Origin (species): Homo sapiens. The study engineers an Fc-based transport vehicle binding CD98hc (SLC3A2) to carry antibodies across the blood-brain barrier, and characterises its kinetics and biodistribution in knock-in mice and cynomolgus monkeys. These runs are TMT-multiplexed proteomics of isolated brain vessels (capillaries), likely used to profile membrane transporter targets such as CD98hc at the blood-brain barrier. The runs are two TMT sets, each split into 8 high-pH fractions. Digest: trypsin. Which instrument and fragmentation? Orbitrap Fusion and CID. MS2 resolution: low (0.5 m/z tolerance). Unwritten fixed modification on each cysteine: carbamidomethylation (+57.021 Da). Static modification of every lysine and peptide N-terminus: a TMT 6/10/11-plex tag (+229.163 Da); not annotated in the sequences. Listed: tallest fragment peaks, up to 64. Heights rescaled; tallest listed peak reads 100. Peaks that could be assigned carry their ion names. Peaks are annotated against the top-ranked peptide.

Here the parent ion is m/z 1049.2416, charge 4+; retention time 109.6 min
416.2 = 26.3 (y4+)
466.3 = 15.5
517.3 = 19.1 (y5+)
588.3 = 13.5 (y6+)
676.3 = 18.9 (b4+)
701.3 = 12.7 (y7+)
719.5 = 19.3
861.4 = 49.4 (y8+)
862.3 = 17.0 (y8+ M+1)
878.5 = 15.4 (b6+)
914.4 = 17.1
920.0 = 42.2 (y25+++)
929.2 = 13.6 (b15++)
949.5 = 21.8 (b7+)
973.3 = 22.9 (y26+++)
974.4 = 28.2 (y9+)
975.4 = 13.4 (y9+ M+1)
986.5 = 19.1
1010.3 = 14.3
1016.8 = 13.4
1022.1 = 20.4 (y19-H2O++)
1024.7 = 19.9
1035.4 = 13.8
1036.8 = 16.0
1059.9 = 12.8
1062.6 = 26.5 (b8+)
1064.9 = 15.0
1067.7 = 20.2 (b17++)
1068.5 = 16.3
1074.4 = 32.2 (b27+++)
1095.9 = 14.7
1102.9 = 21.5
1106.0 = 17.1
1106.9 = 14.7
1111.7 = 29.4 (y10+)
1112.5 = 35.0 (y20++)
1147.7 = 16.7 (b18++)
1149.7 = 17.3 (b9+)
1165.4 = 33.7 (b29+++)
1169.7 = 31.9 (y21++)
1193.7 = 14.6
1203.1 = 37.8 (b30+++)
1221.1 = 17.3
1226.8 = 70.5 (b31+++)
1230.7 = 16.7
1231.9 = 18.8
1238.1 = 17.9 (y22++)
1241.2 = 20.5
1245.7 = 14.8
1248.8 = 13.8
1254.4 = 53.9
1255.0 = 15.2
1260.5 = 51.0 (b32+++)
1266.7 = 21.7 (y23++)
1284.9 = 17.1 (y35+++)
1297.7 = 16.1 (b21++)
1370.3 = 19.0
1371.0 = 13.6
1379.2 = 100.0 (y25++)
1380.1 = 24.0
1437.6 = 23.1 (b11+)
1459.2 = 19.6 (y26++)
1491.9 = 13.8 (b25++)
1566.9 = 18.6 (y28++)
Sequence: LYGITTALSQCPQGHNYCSVNNGGCTHLCLATPGSR
How sure: confident
Formula: C172[13C]4H278N53[15N]O57S4
Calculated mass: 4192.9502 Da
Precursor mass error: -3.1 ppm
Share of listed intensity explained: 66%
Bond coverage: 23 of 35
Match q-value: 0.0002
Neutral mass: 4192.937 Da